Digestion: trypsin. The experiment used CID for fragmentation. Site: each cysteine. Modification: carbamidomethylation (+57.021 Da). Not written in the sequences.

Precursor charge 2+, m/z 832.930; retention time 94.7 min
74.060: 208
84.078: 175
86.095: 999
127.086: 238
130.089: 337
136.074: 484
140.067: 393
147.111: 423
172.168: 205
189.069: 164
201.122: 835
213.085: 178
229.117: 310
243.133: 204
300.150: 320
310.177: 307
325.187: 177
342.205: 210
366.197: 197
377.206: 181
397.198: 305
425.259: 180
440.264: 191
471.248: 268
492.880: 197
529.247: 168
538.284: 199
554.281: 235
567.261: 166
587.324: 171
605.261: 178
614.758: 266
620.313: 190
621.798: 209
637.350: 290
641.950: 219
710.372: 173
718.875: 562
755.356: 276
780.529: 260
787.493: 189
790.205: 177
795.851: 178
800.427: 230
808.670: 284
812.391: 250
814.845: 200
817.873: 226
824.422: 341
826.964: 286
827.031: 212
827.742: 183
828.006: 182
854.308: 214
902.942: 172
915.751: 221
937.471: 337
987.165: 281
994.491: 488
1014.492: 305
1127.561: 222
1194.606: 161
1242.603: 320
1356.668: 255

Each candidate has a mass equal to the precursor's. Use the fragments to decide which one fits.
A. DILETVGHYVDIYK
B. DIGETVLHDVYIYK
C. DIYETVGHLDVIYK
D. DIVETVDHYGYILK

A: DILETVGHYVDIYK.

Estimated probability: 99%
Fragment assignments:
y1: 147.111
y2: 310.177
y4: 538.284
y5: 637.350
y6: 800.427
y7: 937.471
y8: 994.491
y10: 1194.606
y12++: 718.875
b2: 229.117
b3: 342.205
b4: 471.248
b10: 1127.561
b11: 1242.603
b11++: 621.798
y5-NH3: 620.313
b5-H2O: 554.281
b7-H2O: 710.372
a2: 201.122
precursor-NH3++: 824.422
int LE: 243.133
imm. T: 74.060
imm. L/I: 86.095
imm. Y: 136.074